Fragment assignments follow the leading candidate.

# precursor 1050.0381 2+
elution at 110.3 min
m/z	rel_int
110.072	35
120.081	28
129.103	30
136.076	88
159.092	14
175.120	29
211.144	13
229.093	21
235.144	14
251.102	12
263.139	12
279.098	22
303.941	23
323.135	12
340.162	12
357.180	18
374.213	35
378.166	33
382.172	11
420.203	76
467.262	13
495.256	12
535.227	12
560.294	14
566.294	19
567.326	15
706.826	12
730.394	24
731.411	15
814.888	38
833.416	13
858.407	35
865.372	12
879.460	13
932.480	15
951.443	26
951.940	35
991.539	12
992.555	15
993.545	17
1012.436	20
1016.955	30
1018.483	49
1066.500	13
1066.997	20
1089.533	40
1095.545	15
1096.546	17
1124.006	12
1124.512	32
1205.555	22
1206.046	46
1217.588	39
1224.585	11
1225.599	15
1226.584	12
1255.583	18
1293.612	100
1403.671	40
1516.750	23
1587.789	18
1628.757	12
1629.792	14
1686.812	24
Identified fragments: y1 (175.120), y3 (374.213), y4 (560.294), y6 (833.416), y8 (1018.483), y9 (1089.533), y10 (1217.588), y11 (1403.671), y12 (1516.750), y13 (1587.789), y15^2 (879.460), b5-NH3 (382.172), b6-NH3 (495.256), b7-NH3 (566.294), internal GNG (229.093), imm(W) (159.092)
Top candidate: GLGNGLALWQAGQC[+57.0215]LWAQR (prob. 0.99)
Chemical formula: C93H143N29O25S | Precursor error: +4.1 ppm | Intensity explained: 25% | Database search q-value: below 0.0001 | Organism: Mus musculus

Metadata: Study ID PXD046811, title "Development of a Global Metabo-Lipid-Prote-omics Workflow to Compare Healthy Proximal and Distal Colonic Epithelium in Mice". The sample under study is from Mus musculus. Sample details: genotype: wild type; health: healthy. Proteolysis: trypsin. Fragmentation was carried out by HCD, with Q Exactive HF-X as the instrument.